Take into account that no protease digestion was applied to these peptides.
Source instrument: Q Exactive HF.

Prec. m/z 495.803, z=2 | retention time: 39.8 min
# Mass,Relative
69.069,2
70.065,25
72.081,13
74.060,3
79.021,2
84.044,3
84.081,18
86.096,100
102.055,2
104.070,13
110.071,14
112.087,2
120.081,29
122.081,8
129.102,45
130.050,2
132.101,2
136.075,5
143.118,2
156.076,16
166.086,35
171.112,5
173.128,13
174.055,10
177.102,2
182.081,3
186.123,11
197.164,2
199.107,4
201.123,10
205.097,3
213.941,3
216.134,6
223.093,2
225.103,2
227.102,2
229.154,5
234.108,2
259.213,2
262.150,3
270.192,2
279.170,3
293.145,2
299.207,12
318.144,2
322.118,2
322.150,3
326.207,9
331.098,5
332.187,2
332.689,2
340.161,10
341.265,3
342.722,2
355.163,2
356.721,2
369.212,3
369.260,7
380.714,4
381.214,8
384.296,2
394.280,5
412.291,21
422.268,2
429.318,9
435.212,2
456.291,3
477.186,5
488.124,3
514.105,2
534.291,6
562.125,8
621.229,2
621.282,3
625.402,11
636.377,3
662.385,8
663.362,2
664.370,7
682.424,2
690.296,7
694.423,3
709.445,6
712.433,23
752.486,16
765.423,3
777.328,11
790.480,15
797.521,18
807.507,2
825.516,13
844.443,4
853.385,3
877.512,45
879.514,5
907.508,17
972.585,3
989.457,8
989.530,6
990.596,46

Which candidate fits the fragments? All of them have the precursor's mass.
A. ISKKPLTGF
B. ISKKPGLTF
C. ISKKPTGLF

Choose C, ISKKPTGLF.

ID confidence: confident
Fragment annotation:
  70.065 imm(P)
  74.060 imm(T)
  84.081 imm(K-NH3)
  86.096 imm(L/I)
  120.081 imm(F)
  166.086 y1
  173.128 a2
  201.123 b2
  279.170 y2
  356.721 b7²⁺
  369.212 int(PTGL)
  534.291 y5
  662.385 y6
  694.423 b7-H2O
  712.433 b7
  790.480 y7
  797.521 a8
  807.507 b8-H2O
  825.516 b8
  877.512 y8
  990.596 parent